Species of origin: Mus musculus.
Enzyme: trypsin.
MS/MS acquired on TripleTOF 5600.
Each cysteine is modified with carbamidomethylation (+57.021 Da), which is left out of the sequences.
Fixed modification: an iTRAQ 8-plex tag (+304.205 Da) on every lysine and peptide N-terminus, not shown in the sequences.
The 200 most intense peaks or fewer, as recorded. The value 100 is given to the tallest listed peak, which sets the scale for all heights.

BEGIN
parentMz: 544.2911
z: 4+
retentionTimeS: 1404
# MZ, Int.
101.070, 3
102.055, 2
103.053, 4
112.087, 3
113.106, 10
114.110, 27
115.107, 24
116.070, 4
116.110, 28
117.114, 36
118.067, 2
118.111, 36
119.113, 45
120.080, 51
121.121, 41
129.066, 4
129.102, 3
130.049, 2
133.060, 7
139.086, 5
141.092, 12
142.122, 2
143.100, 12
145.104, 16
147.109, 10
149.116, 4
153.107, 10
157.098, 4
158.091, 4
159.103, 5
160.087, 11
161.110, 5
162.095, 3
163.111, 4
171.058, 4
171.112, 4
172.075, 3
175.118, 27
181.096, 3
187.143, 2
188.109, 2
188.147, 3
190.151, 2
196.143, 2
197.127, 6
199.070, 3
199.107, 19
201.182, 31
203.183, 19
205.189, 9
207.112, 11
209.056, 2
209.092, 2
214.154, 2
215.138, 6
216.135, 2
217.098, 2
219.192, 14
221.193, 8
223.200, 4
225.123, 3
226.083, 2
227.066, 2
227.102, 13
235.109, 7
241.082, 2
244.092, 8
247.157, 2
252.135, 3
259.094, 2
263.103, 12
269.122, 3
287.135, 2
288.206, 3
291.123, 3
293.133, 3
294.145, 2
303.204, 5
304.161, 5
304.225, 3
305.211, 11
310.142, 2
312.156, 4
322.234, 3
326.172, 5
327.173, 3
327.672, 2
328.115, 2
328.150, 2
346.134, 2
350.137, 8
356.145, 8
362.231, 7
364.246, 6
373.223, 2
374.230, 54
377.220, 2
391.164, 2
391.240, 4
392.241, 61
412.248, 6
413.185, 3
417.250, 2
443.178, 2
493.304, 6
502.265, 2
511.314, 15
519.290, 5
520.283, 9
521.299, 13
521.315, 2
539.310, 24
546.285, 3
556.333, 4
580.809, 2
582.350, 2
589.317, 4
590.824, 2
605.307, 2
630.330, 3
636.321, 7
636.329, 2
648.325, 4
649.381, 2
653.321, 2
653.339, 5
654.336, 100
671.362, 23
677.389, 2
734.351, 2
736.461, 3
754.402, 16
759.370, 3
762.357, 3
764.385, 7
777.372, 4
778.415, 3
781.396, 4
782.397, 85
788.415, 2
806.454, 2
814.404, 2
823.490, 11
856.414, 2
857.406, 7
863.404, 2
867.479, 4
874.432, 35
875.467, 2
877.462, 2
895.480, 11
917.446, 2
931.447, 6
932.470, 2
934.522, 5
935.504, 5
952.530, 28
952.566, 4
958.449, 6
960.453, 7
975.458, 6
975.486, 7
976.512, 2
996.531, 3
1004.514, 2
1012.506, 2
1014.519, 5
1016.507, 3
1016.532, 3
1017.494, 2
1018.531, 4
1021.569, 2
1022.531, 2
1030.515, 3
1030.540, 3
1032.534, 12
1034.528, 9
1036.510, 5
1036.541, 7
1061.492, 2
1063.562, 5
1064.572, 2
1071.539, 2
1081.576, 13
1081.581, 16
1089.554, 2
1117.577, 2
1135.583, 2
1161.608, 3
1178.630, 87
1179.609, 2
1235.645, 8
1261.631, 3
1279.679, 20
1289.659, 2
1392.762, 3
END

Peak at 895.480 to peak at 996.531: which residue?
With a residue mass of 101.048, threonine (T) matches the gap of 101.051.

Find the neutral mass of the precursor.
2173.135 Da; that is (m/z − 1.00728) times 4.

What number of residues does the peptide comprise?
Number of residues: 13.

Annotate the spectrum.
Q immonium 101.070
E immonium 102.055
R-NH3 immonium 112.087
reporter ion 113.106
reporter ion 114.110
reporter ion 115.107
reporter ion 116.110
reporter ion 117.114
reporter ion 118.111
reporter ion 119.113
reporter ion 121.121
y1-NH3 158.091
int. TP-CO 171.112
y1 175.118
int. TP-H2O 181.096
int. LT-CO 187.143
int. LT-H2O 197.127
int. TP 199.107
int. PE-H2O 209.092
int. LT 215.138
int. PE 227.102
int. FD-CO 235.109
int. EE-H2O 241.082
int. DQ 244.092
int. EE 259.094
int. FD 263.103
y2-NH3 287.135
y2 304.161
intact tag 305.211
int. TPE 328.150
int. PEE 356.145
a1 364.246
b1 392.241
y4^2+ 412.248
int. PEES 443.178
a2 511.314
b2-H2O 521.299
b2 539.310
y7-H2O^2+ 580.809
b3-H2O 636.321
int. ESK 649.381
b3 654.336
y3 736.461
a4 754.402
b4-H2O 764.385
b4 782.397
y4 823.490
a5 867.479
b5-H2O 877.462
b5 895.480
y5-H2O 934.522
y5-NH3 935.504
y5 952.530
b6 996.531
int. PEESKE 1004.514
y6-H2O 1063.562
y6-H2O 13C 1064.572
y6 1081.581
y7-NH3 1161.608
y7 1178.630
y8 1279.679
y9 1392.762

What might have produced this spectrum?
SFDQLTPEESKER, probability 99%